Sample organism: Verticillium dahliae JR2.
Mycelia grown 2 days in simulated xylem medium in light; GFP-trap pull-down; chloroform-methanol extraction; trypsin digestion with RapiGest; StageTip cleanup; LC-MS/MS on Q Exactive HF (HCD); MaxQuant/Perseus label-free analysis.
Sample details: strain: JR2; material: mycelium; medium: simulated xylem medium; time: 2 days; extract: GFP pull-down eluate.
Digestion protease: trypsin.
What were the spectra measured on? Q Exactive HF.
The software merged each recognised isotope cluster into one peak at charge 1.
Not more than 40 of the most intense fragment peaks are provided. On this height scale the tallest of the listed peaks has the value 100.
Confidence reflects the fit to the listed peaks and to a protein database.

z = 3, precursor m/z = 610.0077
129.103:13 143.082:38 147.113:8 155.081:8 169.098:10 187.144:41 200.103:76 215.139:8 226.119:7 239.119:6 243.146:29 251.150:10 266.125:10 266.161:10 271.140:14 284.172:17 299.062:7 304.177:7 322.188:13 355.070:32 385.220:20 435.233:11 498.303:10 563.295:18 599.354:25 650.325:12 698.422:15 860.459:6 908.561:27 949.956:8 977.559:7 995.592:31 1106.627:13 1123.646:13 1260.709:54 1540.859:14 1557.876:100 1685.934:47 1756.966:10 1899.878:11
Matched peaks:
- 147.113: y1
- 284.172: y2
- 385.220: y3
- 498.303: y4
- 599.354: y5
- 698.422: y6
- 908.561: y8
- 995.592: y9
- 1123.646: y10
- 1260.709: y11
- 1557.876: y14
- 1685.934: y16
- 1756.966: y17
- 143.082: b2
- 200.103: b3
- 271.140: b4
- 129.103: y1-H2O
- 266.161: y2-H2O
- 1106.627: y10-NH3
- 1540.859: y14-NH3
- 243.146: a4
- 169.098: internal-AP
- 187.144: internal-TI-CO
- 215.139: internal-TI
- 226.119: internal-GAP
- 251.150: internal-IH
- 266.125: internal-HQ
- 435.233: internal-PSIH
- 563.295: internal-PSIHQ
- 650.325: internal-PSIHQS
Potential peptides:
1) AAGAPSIHQSPLVTITHK (high)
Modified residues: none
Calculated mass: 1827.0003 Da
Intensity explained: 87%
Backbone bonds with an ion: 14 of 17
From protein: homoisocitrate dehydrogenase (BJF96_g1131, A0A2J8D203)
Measured neutral mass: 1827.001 Da